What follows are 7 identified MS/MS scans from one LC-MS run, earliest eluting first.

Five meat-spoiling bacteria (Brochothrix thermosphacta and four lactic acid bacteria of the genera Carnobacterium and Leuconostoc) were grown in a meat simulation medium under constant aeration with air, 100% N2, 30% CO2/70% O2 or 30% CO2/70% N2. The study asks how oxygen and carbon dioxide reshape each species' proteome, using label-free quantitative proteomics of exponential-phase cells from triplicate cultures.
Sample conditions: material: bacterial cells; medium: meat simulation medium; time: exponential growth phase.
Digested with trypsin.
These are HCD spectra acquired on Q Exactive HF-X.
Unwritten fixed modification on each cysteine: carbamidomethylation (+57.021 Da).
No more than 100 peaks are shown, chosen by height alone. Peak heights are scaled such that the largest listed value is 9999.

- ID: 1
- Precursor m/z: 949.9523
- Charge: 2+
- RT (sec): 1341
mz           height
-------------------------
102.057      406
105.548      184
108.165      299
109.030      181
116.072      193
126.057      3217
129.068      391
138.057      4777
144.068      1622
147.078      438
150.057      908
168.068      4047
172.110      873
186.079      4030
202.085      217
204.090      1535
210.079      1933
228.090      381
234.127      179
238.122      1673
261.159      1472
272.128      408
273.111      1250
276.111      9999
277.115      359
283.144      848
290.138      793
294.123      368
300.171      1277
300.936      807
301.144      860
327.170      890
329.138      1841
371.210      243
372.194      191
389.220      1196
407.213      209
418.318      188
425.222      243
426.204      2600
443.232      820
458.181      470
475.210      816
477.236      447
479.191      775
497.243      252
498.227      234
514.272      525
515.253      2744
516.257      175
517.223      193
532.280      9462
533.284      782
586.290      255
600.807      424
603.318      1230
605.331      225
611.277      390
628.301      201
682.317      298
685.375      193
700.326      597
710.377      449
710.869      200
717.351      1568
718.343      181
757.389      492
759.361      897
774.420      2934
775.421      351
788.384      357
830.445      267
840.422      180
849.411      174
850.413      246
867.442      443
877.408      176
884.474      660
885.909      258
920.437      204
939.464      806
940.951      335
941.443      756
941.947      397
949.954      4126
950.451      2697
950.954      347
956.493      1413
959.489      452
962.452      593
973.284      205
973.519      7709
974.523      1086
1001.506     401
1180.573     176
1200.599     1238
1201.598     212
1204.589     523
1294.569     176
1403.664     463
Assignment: SNYDGTNDKGEIKSENK - 90%
Protein's organism: Carnobacterium maltaromaticum
Ions assigned: 102.057 [imm. E]; 202.085 [b2]; 261.159 [y2]; 372.194 [y3-H2O]; 477.236 [y4]; 605.331 [y5]; 759.361 [y14-NH3++]; 849.411 [y15++]; 940.951 [parent-H2O++]; 941.443 [parent-NH3++]; 941.947 [parent-NH3++ isotope]; 949.954 [parent++]; 950.451 [parent++ isotope]; 950.954 [parent++ 2nd isotope]; 1294.569 [b12]

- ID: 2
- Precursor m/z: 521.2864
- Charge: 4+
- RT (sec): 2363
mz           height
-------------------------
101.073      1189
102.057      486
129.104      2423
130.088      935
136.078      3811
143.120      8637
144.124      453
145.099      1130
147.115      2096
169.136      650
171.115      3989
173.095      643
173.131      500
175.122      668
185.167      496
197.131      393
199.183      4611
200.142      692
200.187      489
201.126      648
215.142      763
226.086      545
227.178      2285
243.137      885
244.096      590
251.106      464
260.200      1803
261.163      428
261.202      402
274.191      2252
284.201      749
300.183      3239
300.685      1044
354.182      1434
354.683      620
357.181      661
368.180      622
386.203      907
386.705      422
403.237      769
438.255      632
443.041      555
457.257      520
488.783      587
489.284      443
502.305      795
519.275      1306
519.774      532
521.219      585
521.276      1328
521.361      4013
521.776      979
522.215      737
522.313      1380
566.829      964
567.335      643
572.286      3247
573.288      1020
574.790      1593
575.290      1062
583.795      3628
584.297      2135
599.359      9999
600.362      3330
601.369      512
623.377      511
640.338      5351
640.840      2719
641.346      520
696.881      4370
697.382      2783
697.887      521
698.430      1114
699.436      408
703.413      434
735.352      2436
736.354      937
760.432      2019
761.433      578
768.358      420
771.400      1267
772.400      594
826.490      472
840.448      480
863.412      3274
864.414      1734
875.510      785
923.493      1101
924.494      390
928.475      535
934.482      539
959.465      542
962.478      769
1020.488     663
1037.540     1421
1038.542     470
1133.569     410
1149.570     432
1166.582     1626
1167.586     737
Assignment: ILYGM(+15.99)NELGVTPDKPYKK - 90%
Protein's organism: Carnobacterium maltaromaticum
Ions assigned: 102.057 [imm. E]; 129.104 [y1-H2O]; 130.088 [y1-NH3]; 136.078 [imm. Y]; 147.115 [y1]; 199.183 [a2]; 200.187 [a2 isotope]; 227.178 [b2]; 438.255 [y7++]; 488.783 [y8++]; 489.284 [y8++ isotope]; 566.829 [y10++]; 567.335 [y10++ isotope]; 623.377 [y11++]; 875.510 [y7]; 928.475 [y16++]
Likely also present: AVIIENYGGKEELK, charge 3, m/z 521.63; its peaks: 171.115 [b2]; 260.200 [y2]; 284.201 [b3]; 760.432 [y7]; 923.493 [y8]; 1037.540 [y9]; 1166.582 [y10]

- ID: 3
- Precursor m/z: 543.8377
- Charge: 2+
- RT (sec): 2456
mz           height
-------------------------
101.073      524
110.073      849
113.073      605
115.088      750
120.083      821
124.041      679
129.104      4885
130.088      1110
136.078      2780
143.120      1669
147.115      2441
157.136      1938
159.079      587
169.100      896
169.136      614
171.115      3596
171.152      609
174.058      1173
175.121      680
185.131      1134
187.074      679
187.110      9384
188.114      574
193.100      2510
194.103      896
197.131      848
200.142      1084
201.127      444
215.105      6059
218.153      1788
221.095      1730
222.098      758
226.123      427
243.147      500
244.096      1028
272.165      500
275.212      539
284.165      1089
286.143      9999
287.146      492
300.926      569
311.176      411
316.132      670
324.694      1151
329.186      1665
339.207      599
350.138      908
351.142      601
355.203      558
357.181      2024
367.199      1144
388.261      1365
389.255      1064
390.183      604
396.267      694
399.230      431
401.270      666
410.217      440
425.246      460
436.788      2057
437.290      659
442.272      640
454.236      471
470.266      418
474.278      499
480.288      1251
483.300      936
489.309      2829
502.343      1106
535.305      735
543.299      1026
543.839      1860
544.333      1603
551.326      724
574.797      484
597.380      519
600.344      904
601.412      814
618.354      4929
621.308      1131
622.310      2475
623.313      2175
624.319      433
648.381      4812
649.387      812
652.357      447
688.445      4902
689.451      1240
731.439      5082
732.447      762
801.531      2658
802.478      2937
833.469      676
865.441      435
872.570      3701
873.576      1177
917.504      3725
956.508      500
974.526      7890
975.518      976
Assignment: DVALSVLNKK - 99%
Protein's organism: Carnobacterium maltaromaticum
Ions assigned: 129.104 [y1-H2O]; 130.088 [y1-NH3]; 147.115 [y1]; 187.110 [a2]; 188.114 [a2 isotope]; 215.105 [b2]; 272.165 [internal ALS]; 275.212 [y2]; 286.143 [b3]; 287.146 [b3 isotope]; 389.255 [y3]; 399.230 [b4]; 401.270 [y7++]; 436.788 [y8++]; 437.290 [y8++ isotope]; 502.343 [y4]; 543.839 [parent++]; 601.412 [y5]; 688.445 [y6]; 689.451 [y6 isotope]; 801.531 [y7]; 872.570 [y8]; 873.576 [y8 isotope]
Likely also present: LGDALETGIAK, charge 2, m/z 544.31; its peaks: 171.115 [b2]; 218.153 [y2]; 357.181 [b4]; 388.261 [y4]; 470.266 [b5]; 489.309 [y5]; 618.354 [y6]; 731.439 [y7]; 802.478 [y8]; 917.504 [y9]; 974.526 [y10]

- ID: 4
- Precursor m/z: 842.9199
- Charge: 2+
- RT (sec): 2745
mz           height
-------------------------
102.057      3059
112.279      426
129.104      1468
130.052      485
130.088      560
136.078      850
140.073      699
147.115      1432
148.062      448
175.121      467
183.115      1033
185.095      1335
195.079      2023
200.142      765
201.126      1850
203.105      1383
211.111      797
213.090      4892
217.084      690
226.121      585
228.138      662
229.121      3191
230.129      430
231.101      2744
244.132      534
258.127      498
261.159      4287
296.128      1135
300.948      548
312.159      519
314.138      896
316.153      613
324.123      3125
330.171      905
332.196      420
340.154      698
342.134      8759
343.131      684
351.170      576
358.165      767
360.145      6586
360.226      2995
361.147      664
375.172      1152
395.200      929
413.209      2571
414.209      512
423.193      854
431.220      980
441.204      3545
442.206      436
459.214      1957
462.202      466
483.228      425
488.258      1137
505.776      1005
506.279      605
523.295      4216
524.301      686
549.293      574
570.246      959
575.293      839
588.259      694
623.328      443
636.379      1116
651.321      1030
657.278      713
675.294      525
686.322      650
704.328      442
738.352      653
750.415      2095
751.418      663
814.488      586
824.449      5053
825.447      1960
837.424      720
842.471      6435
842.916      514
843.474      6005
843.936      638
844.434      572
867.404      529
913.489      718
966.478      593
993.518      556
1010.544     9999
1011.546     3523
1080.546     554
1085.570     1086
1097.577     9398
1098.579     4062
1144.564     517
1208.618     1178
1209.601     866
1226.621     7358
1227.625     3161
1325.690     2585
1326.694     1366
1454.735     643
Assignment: ETEVESPYNLYVNK - 99%
Protein's organism: Carnobacterium maltaromaticum
Ions assigned: 102.057 [a1]; 129.104 [y1-H2O]; 130.088 [y1-NH3]; 136.078 [imm. Y]; 147.115 [y1]; 185.095 [internal SP]; 200.142 [internal NL-CO]; 201.126 [internal EV-CO]; 203.105 [a2]; 211.111 [internal EV-H2O]; 213.090 [b2-H2O]; 217.084 [internal ES]; 228.138 [internal NL]; 229.121 [internal EV]; 231.101 [b2]; 244.132 [y2-NH3]; 261.159 [y2]; 296.128 [internal ESP-H2O]; 312.159 [internal TEV-H2O]; 314.138 [internal ESP]; 316.153 [internal VES]; 330.171 [internal TEV]; 340.154 [internal EVE-H2O]; 342.134 [b3-H2O]; 358.165 [internal EVE]; 360.145 [b3]; 360.226 [y3]; 361.147 [b3 isotope]; 375.172 [internal PYN]; 413.209 [internal VESP]; 414.209 [internal VESP isotope]; 431.220 [a4]; 441.204 [b4-H2O]; 442.206 [b4-H2O isotope]; 459.214 [b4]; 462.202 [internal SPYN]; 488.258 [internal PYNL]; 505.776 [y8++]; 506.279 [y8++ isotope]; 523.295 [y4]; 524.301 [y4 isotope]; 549.293 [y9++]; 570.246 [b5-H2O]; 588.259 [b5]; 636.379 [y5]; 651.321 [internal PYNLY]; 657.278 [b6-H2O]; 675.294 [b6]; 842.916 [parent++]; 913.489 [y7]; 993.518 [y8-NH3]; 1010.544 [y8]; 1011.546 [y8 isotope]; 1080.546 [y9-NH3]; 1097.577 [y9]; 1098.579 [y9 isotope]; 1208.618 [y10-H2O]; 1209.601 [y10-NH3]; 1226.621 [y10]; 1227.625 [y10 isotope]; 1325.690 [y11]; 1326.694 [y11 isotope]; 1454.735 [y12]

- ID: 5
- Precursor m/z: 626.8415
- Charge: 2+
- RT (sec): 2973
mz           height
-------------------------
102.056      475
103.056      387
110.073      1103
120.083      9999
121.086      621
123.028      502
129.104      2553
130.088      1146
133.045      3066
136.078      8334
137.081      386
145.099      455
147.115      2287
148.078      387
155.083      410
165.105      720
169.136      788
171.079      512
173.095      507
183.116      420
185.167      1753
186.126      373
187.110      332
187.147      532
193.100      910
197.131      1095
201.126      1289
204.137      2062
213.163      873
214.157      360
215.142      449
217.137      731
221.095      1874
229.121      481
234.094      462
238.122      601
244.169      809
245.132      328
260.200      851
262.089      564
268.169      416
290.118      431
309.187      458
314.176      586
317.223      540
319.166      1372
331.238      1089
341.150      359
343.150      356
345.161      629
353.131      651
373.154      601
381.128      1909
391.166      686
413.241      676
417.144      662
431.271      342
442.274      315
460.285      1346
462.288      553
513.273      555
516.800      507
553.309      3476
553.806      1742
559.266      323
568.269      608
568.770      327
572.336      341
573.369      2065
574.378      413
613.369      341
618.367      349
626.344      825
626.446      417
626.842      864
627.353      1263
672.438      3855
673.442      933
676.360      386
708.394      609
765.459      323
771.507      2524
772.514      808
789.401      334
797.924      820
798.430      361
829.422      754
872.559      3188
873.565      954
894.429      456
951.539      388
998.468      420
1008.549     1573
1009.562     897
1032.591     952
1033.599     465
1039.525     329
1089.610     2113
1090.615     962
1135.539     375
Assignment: YGCTVVIEALK - 99%
Ions assigned: 102.056 [imm. E]; 129.104 [y1-H2O]; 130.088 [y1-NH3]; 133.045 [imm. C(cam)]; 136.078 [imm. Y]; 137.081 [imm. Y isotope]; 147.115 [y1]; 193.100 [a2]; 221.095 [b2]; 260.200 [y2]; 314.176 [internal IEA]; 331.238 [y3]; 353.131 [a3]; 381.128 [b3]; 442.274 [y4-H2O]; 460.285 [y4]; 516.800 [y9++]; 573.369 [y5]; 574.378 [y5 isotope]; 626.842 [parent++]; 672.438 [y6]; 673.442 [y6 isotope]; 771.507 [y7]; 772.514 [y7 isotope]; 872.559 [y8]; 873.565 [y8 isotope]; 1032.591 [y9]; 1033.599 [y9 isotope]; 1089.610 [y10]; 1090.615 [y10 isotope]

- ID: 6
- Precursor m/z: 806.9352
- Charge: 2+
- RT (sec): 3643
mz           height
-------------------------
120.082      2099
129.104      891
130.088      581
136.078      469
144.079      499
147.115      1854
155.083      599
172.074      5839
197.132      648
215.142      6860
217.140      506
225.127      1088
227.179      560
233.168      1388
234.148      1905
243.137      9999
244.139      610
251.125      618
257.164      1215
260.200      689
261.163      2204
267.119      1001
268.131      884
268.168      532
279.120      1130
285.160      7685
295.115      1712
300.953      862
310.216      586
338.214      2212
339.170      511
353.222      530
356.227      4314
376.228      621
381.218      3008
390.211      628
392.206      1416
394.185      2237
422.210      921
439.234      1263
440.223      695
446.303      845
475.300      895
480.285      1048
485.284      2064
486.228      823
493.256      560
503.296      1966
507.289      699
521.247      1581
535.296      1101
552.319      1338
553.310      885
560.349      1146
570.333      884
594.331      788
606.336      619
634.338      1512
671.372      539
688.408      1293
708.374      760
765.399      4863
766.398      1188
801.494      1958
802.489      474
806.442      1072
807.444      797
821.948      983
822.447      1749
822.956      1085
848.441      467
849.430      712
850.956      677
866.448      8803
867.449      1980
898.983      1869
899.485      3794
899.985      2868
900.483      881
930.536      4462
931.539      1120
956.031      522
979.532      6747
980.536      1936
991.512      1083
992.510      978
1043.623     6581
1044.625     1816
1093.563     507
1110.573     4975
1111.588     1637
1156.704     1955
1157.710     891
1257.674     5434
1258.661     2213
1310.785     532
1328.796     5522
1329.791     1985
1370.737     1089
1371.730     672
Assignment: EIIFMITGNNVFSK - 99%
Protein's organism: Carnobacterium maltaromaticum
Ions assigned: 120.082 [imm. F]; 129.104 [y1-H2O]; 130.088 [y1-NH3]; 147.115 [y1]; 215.142 [a2]; 225.127 [b2-H2O]; 234.148 [y2]; 243.137 [b2]; 244.139 [b2 isotope]; 338.214 [b3-H2O]; 356.227 [b3]; 381.218 [y3]; 392.206 [internal IFM]; 475.300 [a4]; 480.285 [y4]; 485.284 [b4-H2O]; 493.256 [internal FMIT]; 503.296 [b4]; 594.331 [y5]; 606.336 [a5]; 634.338 [b5]; 708.374 [y6]; 765.399 [y7]; 766.398 [y7 isotope]; 848.441 [y8-H2O]; 849.430 [y8-NH3]; 866.448 [y8]; 867.449 [y8 isotope]; 979.532 [y9]; 980.536 [y9 isotope]; 1110.573 [y10]; 1370.737 [y12]; 1371.730 [y12 isotope]
Likely also present: NGIATLIELQNSVIK, charge 2, m/z 806.98; its peaks: 172.074 [b2]; 260.200 [y2]; 285.160 [b3]; 446.303 [y4]; 560.349 [y5]; 570.333 [b6]; 688.408 [y6]; 801.494 [y7]; 930.536 [y8]; 1043.623 [y9]; 1156.704 [y10]; 1328.796 [y12]

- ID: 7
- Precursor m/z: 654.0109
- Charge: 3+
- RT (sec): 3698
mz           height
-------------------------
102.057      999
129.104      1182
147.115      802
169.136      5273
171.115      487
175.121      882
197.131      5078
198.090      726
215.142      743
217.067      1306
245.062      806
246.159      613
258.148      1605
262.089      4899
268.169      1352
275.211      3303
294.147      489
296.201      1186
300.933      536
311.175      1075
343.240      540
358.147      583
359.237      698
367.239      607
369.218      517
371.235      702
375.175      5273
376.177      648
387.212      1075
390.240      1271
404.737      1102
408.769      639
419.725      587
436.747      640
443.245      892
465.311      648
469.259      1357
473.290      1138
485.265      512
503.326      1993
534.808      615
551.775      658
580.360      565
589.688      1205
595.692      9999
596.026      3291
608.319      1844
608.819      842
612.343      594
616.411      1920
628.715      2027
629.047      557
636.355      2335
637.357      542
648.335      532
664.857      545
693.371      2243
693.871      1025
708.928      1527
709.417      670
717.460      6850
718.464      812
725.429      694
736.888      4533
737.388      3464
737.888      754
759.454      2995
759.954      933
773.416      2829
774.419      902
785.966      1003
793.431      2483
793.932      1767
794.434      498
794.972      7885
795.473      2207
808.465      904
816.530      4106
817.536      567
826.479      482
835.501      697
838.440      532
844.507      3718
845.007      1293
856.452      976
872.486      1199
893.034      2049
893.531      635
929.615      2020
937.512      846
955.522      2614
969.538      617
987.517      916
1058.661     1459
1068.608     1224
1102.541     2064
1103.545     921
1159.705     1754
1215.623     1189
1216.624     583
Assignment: M(+15.99)NLLSGLLDDVHYNIAR - 99%
Protein's organism: Carnobacterium maltaromaticum
Ions assigned: 175.121 [y1]; 198.090 [b2-CH4SO]; 245.062 [b2-NH3]; 246.159 [y2]; 258.148 [internal LSG]; 262.089 [b2]; 311.175 [b3-CH4SO]; 358.147 [b3-NH3]; 371.235 [internal LLSG]; 375.175 [b3]; 376.177 [b3 isotope]; 387.212 [y6++]; 436.747 [y7++]; 473.290 [y4]; 551.775 [y9++]; 608.319 [y10++]; 608.819 [y10++ isotope]; 636.355 [y5]; 637.357 [y5 isotope]; 648.335 [parent-NH3+++]; 664.857 [y11++]; 693.371 [y12++]; 693.871 [y12++ isotope]; 736.888 [y13++]; 737.388 [y13++ isotope]; 737.888 [y13++ 2nd isotope]; 773.416 [y6]; 774.419 [y6 isotope]; 793.431 [y14++]; 793.932 [y14++ isotope]; 794.434 [y14++ 2nd isotope]; 872.486 [y7]; 987.517 [y8]; 1102.541 [y9]; 1103.545 [y9 isotope]; 1215.623 [y10]; 1216.624 [y10 isotope]